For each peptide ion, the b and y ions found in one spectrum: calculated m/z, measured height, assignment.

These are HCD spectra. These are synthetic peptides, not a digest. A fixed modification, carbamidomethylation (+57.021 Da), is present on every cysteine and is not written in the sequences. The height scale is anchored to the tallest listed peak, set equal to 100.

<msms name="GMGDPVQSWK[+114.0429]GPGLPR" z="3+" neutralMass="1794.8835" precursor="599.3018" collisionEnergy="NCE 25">
<mz>189.07 246.09 270.17 272.17 298.68 361.12 419.75 442.28 512.79 539.33 556.30 557.24 596.35 600.78 620.33 685.30 718.39 772.33 775.91 804.42 838.49 958.41 1024.57 1111.60 1200.55 1239.66</mz>
<intensity>23 7 9 16 2 18 11 5 6 18 7 3 54 4 10 3 100 2 12 78 10 3 5 10 3 6</intensity>
<ann>"b2" "b3" "y5^2" "y2" "y6^2" "b4" "y7^2" "y4" "y8^2" "y5" "y9^2" "b6" "y6" "b10^2" "y10^2" "b7" "y12^2" "b8" "y13^2" "y14^2" "y7" "b9" "y8" "y9" "b10" "y10"</ann>
</msms>

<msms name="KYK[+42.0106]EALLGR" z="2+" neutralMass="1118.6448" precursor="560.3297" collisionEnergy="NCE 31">
<mz>175.12 232.14 292.17 345.22 414.75 458.31 462.27 496.28 529.35 591.31 658.39 662.35 775.43 828.49 888.52 991.56</mz>
<intensity>8 9 9 9 5 11 9 9 30 3 49 4 5 87 5 100</intensity>
<ann>"y1" "y2" "b2" "y3" "y7^2" "y4" "b3" "y8^2" "y5" "b4" "y6" "b5" "b6" "y7" "b7" "y8"</ann>
</msms>

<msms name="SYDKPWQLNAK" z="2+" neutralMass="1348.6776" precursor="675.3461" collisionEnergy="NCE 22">
<mz>147.11 218.15 251.10 332.19 366.13 445.28 492.78 494.22 550.30 566.77 573.34 591.28 602.29 631.83 759.41 777.36 856.47 905.42 984.56 1018.50 1099.59 1132.54 1203.58</mz>
<intensity>8 8 10 9 18 7 34 12 29 3 4 3 4 5 4 3 100 6 5 6 11 4 8</intensity>
<ann>"y1" "y2" "b2" "y3" "b3" "y4" "y8^2" "b4" "y9^2" "b9^2" "y5" "b5" "b10^2" "y10^2" "y6" "b6" "y7" "b7" "y8" "b8" "y9" "b9" "b10"</ann>
</msms>

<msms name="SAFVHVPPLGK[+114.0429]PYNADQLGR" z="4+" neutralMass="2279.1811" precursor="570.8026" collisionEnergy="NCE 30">
<mz>159.08 175.12 232.14 306.14 321.17 345.22 369.70 405.21 418.23 473.28 503.28 517.26 542.27 547.29 564.97 588.31 624.35 638.33 641.34 659.35 666.84 723.38 738.39 754.41 771.90 773.39 811.43 820.43 869.97 936.45 1033.51</mz>
<intensity>26 6 17 5 3 18 23 4 12 33 4 41 29 12 4 36 3 9 53 33 10 7 20 7 30 29 5 75 4 10 100</intensity>
<ann>"b2" "y1" "y2" "b3" "b6^2" "y3" "b7^2" "b4" "b8^2" "y4" "b10^2" "y9^2" "b5" "y14^3" "b15^3" "y5" "b11^2" "y10^2" "b6" "y6" "y11^2" "y12^2" "b7" "b13^2" "y13^2" "y7" "b14^2" "y14^2" "y15^2" "y8" "y9"</ann>
</msms>

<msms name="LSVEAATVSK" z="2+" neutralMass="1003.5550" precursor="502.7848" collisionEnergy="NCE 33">
<mz>147.11 201.12 234.14 300.19 333.21 402.73 429.23 434.26 500.27 505.30 571.31 576.34 705.38 804.45 891.48</mz>
<intensity>17 69 33 2 22 4 2 27 2 27 3 86 100 63 71</intensity>
<ann>"y1" "b2" "y2" "b3" "y3" "y8^2" "b4" "y4" "b5" "y5" "b6" "y6" "y7" "y8" "y9"</ann>
</msms>

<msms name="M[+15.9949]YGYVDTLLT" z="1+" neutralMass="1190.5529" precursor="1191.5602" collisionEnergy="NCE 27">
<mz>233.15 311.11 368.13 531.19 630.26 661.38 745.29 846.33 959.42 1044.52 1072.50</mz>
<intensity>3 54 48 100 61 4 45 45 74 5 39</intensity>
<ann>"y2" "b2" "b3" "b4" "b5" "y6" "b6" "b7" "b8" "y9" "b9"</ann>
</msms>

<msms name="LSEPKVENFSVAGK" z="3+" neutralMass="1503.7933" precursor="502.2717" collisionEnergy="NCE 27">
<mz>201.12 204.13 275.17 304.67 374.24 461.27 539.80 588.32 608.34 652.85 654.38 696.36 722.38 783.42 851.43 897.47 950.49 1078.59 1175.64</mz>
<intensity>13 7 11 2 6 13 8 100 5 10 1 94 7 2 9 5 11 2 3</intensity>
<ann>"b2" "y2" "y3" "y6^2" "y4" "y5" "y10^2" "y11^2" "y6" "y12^2" "b6" "y13^2" "y7" "b7" "y8" "b8" "y9" "y10" "y11"</ann>
</msms>

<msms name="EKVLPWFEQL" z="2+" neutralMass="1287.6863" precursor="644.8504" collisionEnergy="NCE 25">
<mz>132.10 258.14 260.16 357.21 389.20 470.30 536.27 579.30 722.35 753.43 819.40 900.50 932.49 1029.54 1157.60</mz>
<intensity>9 9 13 12 5 72 7 5 4 10 100 16 5 19 12</intensity>
<ann>"y1" "b2" "y2" "b3" "y3" "b4" "y4" "b9^2" "y5" "b6" "y6" "b7" "y7" "b8" "b9"</ann>
</msms>

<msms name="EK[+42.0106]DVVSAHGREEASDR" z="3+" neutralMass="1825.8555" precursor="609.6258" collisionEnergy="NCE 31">
<mz>175.12 300.16 415.18 448.22 460.22 514.25 528.74 564.26 577.26 607.78 657.31 706.85 764.36 769.37 849.41</mz>
<intensity>9 5 3 3 9 2 10 12 1 72 75 30 100 1 3</intensity>
<ann>"y1" "b2" "b3" "y4" "y8^2" "b4" "y9^2" "y10^2" "y5" "y11^2" "y12^2" "y13^2" "y14^2" "b14^2" "y15^2"</ann>
</msms>

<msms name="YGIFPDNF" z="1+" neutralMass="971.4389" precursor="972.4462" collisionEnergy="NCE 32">
<mz>166.09 221.09 280.13 334.18 395.16 492.21 639.28</mz>
<intensity>3 13 25 31 9 100 28</intensity>
<ann>"y1" "b2" "y2" "b3" "y3" "y4" "y5"</ann>
</msms>

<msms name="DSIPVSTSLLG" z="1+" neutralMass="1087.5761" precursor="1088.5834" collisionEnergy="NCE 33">
<mz>189.12 203.07 302.21 316.15 413.20 512.27 577.32 599.30 700.35 773.44 787.38 886.52 900.47 1013.55</mz>
<intensity>13 9 8 44 71 37 10 33 34 100 31 5 18 5</intensity>
<ann>"y2" "b2" "y3" "b3" "b4" "b5" "y6" "b6" "b7" "y8" "b8" "y9" "b9" "b10"</ann>
</msms>

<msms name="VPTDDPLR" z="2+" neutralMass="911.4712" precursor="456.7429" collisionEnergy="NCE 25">
<mz>197.13 358.68 385.26 407.21 413.20 500.28 528.23 615.31 716.36 813.41</mz>
<intensity>5 1 11 100 2 3 3 6 17 9</intensity>
<ann>"b2" "y6^2" "y3" "y7^2" "b4" "y4" "b5" "y5" "y6" "y7"</ann>
</msms>

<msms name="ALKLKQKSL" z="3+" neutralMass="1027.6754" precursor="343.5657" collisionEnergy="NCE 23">
<mz>132.10 185.13 219.13 313.22 347.23 358.74 405.78 422.78 426.31 449.30 475.29 479.33 554.40 603.38 716.47 844.56</mz>
<intensity>5 8 6 1 4 5 9 100 3 5 6 92 1 14 18 2</intensity>
<ann>"y1" "b2" "y2" "b3" "y3" "y6^2" "b7^2" "y7^2" "b4" "b8^2" "y4" "y8^2" "b5" "y5" "y6" "y7"</ann>
</msms>

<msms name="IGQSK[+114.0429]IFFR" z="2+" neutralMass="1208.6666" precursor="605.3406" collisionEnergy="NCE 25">
<mz>175.12 299.17 322.19 386.20 469.26 520.29 548.80 582.34 628.34 741.43 824.48 888.49 911.51 1096.59</mz>
<intensity>22 23 29 19 52 34 100 46 19 22 31 18 87 35</intensity>
<ann>"y1" "b3" "y2" "b4" "y3" "y7^2" "y8^2" "y4" "b5" "b6" "y5" "b7" "y6" "y8"</ann>
</msms>